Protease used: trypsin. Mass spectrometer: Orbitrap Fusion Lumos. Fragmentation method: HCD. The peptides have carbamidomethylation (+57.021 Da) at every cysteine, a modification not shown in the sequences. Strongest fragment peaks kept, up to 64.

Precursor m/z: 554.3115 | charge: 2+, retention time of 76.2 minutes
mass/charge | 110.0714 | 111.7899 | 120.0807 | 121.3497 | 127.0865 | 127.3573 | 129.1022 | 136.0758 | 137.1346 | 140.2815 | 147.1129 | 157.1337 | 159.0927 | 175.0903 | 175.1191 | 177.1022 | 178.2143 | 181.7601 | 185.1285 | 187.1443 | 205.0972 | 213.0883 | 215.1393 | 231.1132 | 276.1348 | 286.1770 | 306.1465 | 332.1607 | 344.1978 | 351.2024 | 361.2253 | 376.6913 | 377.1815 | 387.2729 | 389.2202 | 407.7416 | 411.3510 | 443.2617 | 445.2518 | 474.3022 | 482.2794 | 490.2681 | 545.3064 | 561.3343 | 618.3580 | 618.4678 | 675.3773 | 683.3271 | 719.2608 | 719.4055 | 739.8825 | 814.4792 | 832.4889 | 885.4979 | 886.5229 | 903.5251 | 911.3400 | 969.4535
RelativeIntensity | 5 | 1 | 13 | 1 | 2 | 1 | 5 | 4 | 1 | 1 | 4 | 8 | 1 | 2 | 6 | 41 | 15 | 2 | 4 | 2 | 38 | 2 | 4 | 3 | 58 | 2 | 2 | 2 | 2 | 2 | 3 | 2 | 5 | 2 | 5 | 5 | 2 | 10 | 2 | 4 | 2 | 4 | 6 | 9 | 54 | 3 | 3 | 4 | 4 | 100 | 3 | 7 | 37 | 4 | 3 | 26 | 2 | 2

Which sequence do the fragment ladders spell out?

Taking the precursor at m/z 554.3115 with its charge of 2+, we get a neutral mass of 1106.608 Da.

y ions in order from the C-terminus, measured from water plus a proton (19.018):
y1 175.1191: +156.1013 = R
y3 387.2729: +212.1538 = a gap that fits L/I + V (order open)
y4 474.3022: +87.0293 = S
y5 561.3343: +87.0321 = S
y6 618.3580: +57.0237 = G
y7 719.4055: +101.0475 = T
y8 832.4889: +113.0834 = L/I
y9 903.5251: +71.0362 = A
Subtract the last y ion from the whole peptide (MH+): 204.09 = a gap that fits F + G (order open)

The b-ion series, read from the N-terminus, with a start of 1.007 (one proton):
b2 205.0972: +204.0899 = a gap that fits F + G (order open)
b3 276.1348: +71.0376 = A
b4 389.2202: +113.0854 = L/I
b5 490.2681: +101.0479 = T

Putting the steps together: [204.0899 Da]ALTGSS[212.1538 Da]R. This is not a full sequence. Each L may be isoleucine.

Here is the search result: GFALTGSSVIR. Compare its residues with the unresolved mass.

Gap 204.0899 -> GF (204.090)
Gap 212.1538 -> VI (212.152)
Total: 1106.608 Da calculated, 1106.608 Da from the precursor.

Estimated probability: 99%
Peak identities:
175.1191 → y1
387.2729 → y3
474.3022 → y4
561.3343 → y5
618.3580 → y6
719.4055 → y7
832.4889 → y8
903.5251 → y9
205.0972 → b2
276.1348 → b3
389.2202 → b4
490.2681 → b5
351.2024 → y7-H2O(2+)
814.4792 → y8-H2O
407.7416 → y8-H2O(2+)
443.2617 → y9-H2O(2+)
177.1022 → a2
361.2253 → a4
545.3064 → precursor-H2O(2+)
157.1337 → int AL-CO
185.1285 → int AL
187.1443 → int LT-CO
215.1393 → int LT
286.1770 → int ALT
120.0807 → immonium F